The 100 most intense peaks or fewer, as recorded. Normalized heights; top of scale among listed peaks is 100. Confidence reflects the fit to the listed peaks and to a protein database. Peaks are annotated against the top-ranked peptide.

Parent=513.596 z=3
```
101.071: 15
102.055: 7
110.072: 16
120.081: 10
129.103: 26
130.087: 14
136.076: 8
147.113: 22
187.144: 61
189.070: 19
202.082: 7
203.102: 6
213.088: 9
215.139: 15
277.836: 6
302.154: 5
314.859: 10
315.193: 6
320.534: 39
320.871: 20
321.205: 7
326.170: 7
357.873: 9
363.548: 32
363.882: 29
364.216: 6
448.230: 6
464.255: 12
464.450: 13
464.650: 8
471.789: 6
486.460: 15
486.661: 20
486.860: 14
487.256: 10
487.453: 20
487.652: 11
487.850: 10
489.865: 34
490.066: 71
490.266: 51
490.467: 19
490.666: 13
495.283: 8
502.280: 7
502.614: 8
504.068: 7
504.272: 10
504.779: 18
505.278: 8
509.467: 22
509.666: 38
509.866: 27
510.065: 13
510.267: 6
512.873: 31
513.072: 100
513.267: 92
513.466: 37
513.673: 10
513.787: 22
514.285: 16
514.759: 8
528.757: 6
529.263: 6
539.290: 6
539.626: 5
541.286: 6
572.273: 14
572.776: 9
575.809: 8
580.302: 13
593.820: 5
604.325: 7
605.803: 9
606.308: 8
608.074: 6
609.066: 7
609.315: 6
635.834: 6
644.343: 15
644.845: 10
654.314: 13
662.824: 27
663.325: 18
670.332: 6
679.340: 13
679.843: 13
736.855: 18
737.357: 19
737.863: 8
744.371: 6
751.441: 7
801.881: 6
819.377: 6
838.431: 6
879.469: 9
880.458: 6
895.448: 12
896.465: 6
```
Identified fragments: 147.113 y1, 604.325 y4, 838.431 y6, 895.448 y7, 448.230 y7^2, 504.779 y8^2, 605.803 y10^2, 662.824 y11^2, 215.139 b2, 129.103 y1-H2O, 130.087 y1-NH3, 654.314 y11-NH3^2, 187.144 a2, 110.072 imm H, 505.278 y8^2 isotope, 606.308 y10^2 isotope, 663.325 y11^2 isotope
Match: TLNSDLGPHWRDK
Reliability: confident
Formula: C67H103N21O21
Bonds covered: 7 of 12
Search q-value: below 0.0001
Protein's organism: Mus musculus
Measured neutral mass: 1537.766 Da

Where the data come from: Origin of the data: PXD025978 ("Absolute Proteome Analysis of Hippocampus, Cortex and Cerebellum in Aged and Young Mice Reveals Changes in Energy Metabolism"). Source organism: Mus musculus. Experimental condition: strain: C57BL/10J; extract: SDS lysate, MED FASP LysC and trypsin digest. For digestion, trypsin was used. Instrument: Q Exactive HF (fragmentation by HCD).